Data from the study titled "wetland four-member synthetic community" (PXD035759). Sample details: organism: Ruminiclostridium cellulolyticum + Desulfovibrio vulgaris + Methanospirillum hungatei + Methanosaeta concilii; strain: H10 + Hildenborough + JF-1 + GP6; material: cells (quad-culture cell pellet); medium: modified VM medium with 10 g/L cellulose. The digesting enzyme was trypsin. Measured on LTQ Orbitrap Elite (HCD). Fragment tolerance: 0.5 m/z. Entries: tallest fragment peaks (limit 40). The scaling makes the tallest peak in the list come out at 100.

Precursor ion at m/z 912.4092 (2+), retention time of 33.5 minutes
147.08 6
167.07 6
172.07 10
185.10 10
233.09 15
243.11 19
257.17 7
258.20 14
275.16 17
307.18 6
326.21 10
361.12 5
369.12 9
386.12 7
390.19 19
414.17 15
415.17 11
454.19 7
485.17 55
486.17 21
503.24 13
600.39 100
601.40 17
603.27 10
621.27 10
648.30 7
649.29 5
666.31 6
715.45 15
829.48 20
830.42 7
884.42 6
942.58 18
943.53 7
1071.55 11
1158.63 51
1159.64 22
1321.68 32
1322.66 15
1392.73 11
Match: EMGNAYSELNDPIDQK (near certain)
Share of listed intensity explained: 80%
Backbone bonds with an ion: 11 of 15
Protein: Lysine--tRNA ligase (lysS, B8I5W4)
Residues: 416-431
Species: Ruminiclostridium cellulolyticum
Precursor neutral mass: 1822.804 Da
Annotated peaks: 147.08 -> y1 | 233.09 -> a2 | 243.11 -> b2-18 | 257.17 -> y2-18 | 258.20 -> y2-17 | 275.16 -> y2 | 390.19 -> y3 | 414.17 -> b4-18 | 485.17 -> b5-18 | 503.24 -> b5 or y4 | 600.39 -> y5 | 601.40 -> y5 M+1 | 648.30 -> b6-18 | 666.31 -> b6 | 715.45 -> y6 | 829.48 -> y7 | 830.42 -> y7 M+1 | 942.58 -> y8 | 943.53 -> y8 M+1 | 1071.55 -> y9 | 1158.63 -> y10 | 1159.64 -> y10 M+1 | 1321.68 -> y11 | 1322.66 -> y11 M+1 | 1392.73 -> y12